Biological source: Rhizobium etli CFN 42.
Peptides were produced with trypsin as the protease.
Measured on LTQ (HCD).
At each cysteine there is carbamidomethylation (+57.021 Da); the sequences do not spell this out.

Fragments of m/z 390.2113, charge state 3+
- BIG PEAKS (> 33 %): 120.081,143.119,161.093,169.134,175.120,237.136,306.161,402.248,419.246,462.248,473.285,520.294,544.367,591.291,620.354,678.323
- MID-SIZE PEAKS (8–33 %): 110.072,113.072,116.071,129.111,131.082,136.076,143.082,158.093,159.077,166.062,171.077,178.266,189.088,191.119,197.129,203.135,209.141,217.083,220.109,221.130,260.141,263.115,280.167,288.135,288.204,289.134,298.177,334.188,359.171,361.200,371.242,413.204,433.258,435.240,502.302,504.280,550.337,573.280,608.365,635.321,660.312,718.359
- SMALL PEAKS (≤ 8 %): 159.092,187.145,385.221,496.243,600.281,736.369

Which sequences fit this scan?
VHPVTN[Deamidated]TIMR
Probability correct: 0.99

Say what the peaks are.
m/z 175.12: y1
m/z 306.16: y2
m/z 237.14: b2
m/z 419.25: y3
m/z 520.29: y4
m/z 635.32: y5
m/z 433.26: b4
m/z 289.13: y2-NH3
m/z 110.07: immonium H
m/z 209.14: a2
m/z 413.20: internal PVTN[Deamidated]
m/z 435.24: internal HPVT
m/z 158.09: y1-NH3
m/z 298.18: internal PVT
m/z 718.36: y6-H2O
m/z 280.17: internal PVT-H2O
m/z 334.19: b3
m/z 736.37: y6

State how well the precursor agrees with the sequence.
Calculation gives m/z 390.2096, hence an error of +4.3 ppm.